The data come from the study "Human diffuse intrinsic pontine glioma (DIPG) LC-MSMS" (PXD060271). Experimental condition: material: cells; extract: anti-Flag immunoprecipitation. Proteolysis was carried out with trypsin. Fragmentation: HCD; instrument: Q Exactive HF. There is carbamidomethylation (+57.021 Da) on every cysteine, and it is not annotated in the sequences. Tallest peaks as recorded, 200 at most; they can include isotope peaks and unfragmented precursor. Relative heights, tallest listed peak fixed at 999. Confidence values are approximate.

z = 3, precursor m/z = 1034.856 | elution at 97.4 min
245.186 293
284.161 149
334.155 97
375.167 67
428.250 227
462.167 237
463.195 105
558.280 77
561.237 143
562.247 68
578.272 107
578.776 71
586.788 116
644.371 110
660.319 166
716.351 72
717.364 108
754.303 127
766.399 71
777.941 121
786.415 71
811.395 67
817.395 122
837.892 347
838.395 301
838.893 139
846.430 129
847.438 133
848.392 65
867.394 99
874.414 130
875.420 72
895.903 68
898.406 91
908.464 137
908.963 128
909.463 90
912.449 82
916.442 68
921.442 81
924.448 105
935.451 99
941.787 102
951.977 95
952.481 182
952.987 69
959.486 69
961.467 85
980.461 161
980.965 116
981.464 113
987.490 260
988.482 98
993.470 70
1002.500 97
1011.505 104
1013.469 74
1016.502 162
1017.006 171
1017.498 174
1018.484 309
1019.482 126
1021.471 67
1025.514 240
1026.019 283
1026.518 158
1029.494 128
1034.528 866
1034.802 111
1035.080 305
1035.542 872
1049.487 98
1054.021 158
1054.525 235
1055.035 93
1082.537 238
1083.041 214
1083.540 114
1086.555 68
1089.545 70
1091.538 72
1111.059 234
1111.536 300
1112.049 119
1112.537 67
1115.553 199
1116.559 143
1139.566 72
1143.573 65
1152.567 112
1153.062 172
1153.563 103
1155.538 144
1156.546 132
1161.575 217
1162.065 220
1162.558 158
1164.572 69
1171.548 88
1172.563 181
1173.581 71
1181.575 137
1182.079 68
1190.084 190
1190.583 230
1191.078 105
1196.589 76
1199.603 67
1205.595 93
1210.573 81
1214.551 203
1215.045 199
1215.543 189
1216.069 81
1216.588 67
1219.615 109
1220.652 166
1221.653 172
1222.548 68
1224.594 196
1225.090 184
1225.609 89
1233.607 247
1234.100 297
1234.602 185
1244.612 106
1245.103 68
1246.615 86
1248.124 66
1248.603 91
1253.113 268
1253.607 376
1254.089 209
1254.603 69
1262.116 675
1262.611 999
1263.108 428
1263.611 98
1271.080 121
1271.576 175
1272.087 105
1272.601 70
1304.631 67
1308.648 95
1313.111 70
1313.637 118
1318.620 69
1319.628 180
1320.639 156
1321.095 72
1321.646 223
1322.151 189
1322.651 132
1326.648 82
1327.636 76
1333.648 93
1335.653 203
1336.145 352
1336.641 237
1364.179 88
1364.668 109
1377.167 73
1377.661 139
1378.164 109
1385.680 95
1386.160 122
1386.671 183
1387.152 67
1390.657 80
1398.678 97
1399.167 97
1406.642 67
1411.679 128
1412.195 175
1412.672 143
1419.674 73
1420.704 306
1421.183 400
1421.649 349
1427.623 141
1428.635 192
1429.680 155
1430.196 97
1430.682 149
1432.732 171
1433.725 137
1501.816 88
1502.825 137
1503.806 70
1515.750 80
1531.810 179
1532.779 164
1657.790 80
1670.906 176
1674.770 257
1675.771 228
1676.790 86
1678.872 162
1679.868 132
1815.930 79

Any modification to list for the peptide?
No, nothing to report.

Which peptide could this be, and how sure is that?
KLADQCTGLQGFLVFHSFGGGTGSGFTSLL
Confidence: confident

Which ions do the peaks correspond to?
1262.61 → b25^2 M+1
1262.12 → b25^2
1263.11 → b25^2 M+2
1421.18 → b28-17^2
1253.61 → b25-18^2 M+1
1336.15 → b26^2 M+1
1420.70 → b28-18^2
1234.10 → b24^2 M+1
245.19 → y2
1026.02 → b18^2 M+1
1253.11 → b25-18^2
987.49 → b9
1233.61 → b24^2
1025.51 → b18^2
1082.54 → b20^2
1336.64 → b26^2 M+2
1054.53 → b19^2 M+1
1111.06 → b21^2
1190.58 → b23^2 M+1
428.25 → b4
1321.65 → b12 M+2
1161.58 → b22^2
1083.04 → b20^2 M+1
1335.65 → b26^2
1115.55 → b10
1224.59 → b24-18^2
1190.08 → b23^2
1234.60 → b24^2 M+2
1225.09 → b24-18^2 M+1
1386.67 → b27^2 M+1
952.48 → b17^2 M+1
1172.56 → b11
1319.63 → b12
1531.81 → b14
1153.06 → b22-18^2 M+1
1017.01 → b18-18^2 M+1
1432.73 → b13
660.32 → b12^2
1016.50 → b18-18^2
1678.87 → b15
1054.02 → b19^2
1026.52 → b18^2 M+2
1320.64 → b12 M+1
1429.68 → b28^2
1155.54 → b11-17
1116.56 → b10 M+1
1377.66 → b27-17^2
1433.73 → b13 M+1
1181.58 → b23-17^2
908.46 → b16^2
1322.65 → b12 M+3
1679.87 → b15 M+1
1156.55 → b11-17 M+1
874.41 → b8
908.96 → b16^2 M+1
817.40 → b7
1386.16 → b27^2
586.79 → b11^2
1083.54 → b20^2 M+2
1152.57 → b22-18^2
1378.16 → b27-17^2 M+1
578.27 → b11-17^2
1191.08 → b23^2 M+2
1153.56 → b22-18^2 M+2
1263.61 → b25^2 M+3
951.98 → b17^2
1055.04 → b19^2 M+2
909.46 → b16^2 M+2
1326.65 → b26-18^2
1815.93 → b16
558.28 → b10^2
1377.17 → b27-18^2
875.42 → b8 M+1
716.35 → b6
578.78 → b11-17^2 M+1
766.40 → b14^2
1503.81 → a14
952.99 → b17^2 M+2
1182.08 → b23-17^2 M+1
1143.57 → y23^2

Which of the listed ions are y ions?
y2 and y23.

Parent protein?
Tubulin alpha-1A chain (TUBA1A, Q71U36), residues 124 to 153 (not unique: other genes encoding it, 2).

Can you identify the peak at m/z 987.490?
m/z 987.490 is labelled b9, which refers to the first 9 residues (KLADQCTGL), charge 1+.